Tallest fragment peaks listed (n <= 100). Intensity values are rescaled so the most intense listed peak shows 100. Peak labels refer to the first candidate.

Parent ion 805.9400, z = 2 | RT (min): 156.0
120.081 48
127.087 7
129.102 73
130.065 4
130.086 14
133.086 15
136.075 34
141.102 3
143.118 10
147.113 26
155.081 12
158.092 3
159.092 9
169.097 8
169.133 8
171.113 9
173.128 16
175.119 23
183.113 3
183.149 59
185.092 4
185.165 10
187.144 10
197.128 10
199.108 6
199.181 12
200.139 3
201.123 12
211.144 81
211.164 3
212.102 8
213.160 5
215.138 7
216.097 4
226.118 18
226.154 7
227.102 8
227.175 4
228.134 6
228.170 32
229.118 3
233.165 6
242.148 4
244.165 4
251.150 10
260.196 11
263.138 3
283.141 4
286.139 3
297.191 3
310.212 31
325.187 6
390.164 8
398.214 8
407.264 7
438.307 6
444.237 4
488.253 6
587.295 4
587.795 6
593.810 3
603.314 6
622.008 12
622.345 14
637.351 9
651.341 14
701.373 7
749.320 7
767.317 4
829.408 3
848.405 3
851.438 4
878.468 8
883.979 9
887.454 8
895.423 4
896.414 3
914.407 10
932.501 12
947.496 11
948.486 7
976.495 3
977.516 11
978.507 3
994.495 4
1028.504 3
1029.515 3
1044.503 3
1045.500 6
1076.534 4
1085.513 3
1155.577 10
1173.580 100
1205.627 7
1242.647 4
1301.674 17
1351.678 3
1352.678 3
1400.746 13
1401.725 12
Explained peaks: y9 (1173.580), b2 (211.144), y1-H2O (129.102), a2 (183.149), imm F (120.081), imm Y (136.075), internal VK (228.170), b3 (310.212), y1 (147.113), y10 (1301.674), y1-NH3 (130.086), y10^2 (651.341), y11 (1400.746), y2 (260.196), internal IV-CO (185.165), y9-H2O (1155.577), y5 (637.351), internal PE (227.102), internal PEY (390.164), y3 (407.264), internal KP (226.154), b4 (438.307), internal PE-CO (199.108), internal IV (213.160), y9^2 (587.295), y8 (1076.534), b10-H2O^2 (593.810)
Matches:
#1 PIVKPEYFTEFLK: high
Modified residues: none; Intensity explained: 56%; Bond coverage: 8 of 12; Taxon: Homo sapiens; Neutral mass: 1609.865 Da; Order taken from the database: P1-I2, E6-F8, T9-E10

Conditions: Sample species: Homo sapiens. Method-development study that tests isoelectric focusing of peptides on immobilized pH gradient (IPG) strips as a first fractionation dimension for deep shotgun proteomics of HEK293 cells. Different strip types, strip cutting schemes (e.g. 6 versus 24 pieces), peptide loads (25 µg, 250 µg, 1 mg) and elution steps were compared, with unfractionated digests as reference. The sample: run type: fraction series; strain: HEK293; material: cells; dose: 250 µg peptide; fraction: 06. Digestion of the proteins employed trypsin. Frag. method: HCD.